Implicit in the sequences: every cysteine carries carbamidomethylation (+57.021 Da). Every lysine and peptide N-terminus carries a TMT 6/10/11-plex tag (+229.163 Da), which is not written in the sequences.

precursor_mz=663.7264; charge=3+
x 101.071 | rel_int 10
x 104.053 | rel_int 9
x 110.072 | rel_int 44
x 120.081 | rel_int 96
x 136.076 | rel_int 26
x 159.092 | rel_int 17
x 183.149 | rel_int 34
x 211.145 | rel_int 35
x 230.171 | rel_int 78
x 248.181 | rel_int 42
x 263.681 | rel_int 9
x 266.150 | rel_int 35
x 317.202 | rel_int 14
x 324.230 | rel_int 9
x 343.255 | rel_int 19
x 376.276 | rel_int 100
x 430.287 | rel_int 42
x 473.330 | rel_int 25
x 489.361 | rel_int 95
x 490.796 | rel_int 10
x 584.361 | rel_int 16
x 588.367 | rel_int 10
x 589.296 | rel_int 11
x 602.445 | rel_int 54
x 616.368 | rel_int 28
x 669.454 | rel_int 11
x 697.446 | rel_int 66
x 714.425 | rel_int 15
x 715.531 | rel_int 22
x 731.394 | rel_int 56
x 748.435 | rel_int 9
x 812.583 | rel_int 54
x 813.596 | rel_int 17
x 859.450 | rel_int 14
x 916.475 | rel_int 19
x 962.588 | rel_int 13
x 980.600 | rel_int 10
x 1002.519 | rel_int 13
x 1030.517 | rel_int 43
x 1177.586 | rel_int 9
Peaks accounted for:
- y1 +K, 376.28
- y2 +I, 489.36
- y3 +I, 602.45
- y4 +L, 715.53
- y5 +P, 812.58
- b1 +S, 317.20
- b2 +L, 430.29
- b3 +W, 616.37
- b4 +D, 731.39
- b5 +Q, 859.45
- b6 +G, 916.48
- b7 +N, 1030.52
- b8 +F, 1177.59
- a3, 588.37
- a7, 1002.52
- internal PL-28, 183.15
- internal PL, 211.15
- internal PLI, 324.23
- immonium Q, 101.07
- immonium F, 120.08
- immonium W, 159.09
- cleaved tag, 230.17
Best candidate: SLWDQGNFPLIIK
Assignment confidence: 99%
Modifications: only the fixed ones | Calculated monoisotopic mass: 1988.1501 Da | Precursor mass error: +3.7 ppm | Matched intensity: 69% | Bond coverage: 12 of 12 | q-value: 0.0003 | Neutral mass: 1988.157 Da

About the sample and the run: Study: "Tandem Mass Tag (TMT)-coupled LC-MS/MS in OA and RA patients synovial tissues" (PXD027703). The biological material was derived from Homo sapiens. Quantitative proteomics comparing synovial tissue from rheumatoid arthritis and osteoarthritis patients undergoing joint replacement. Patient samples were pooled into three groups per disease, TMT-labelled, combined into one multiplex and fractionated by high pH reversed phase; each run is one fraction of the mixed sample. Sample details: run type: fraction series; material: synovial tissue; mixed groups: rheumatoid arthritis pools and osteoarthritis pools; extract: high pH reversed-phase peptide fraction. The protein sample was treated with trypsin for digestion. Instrument used: Q Exactive. Fragmentation used: HCD.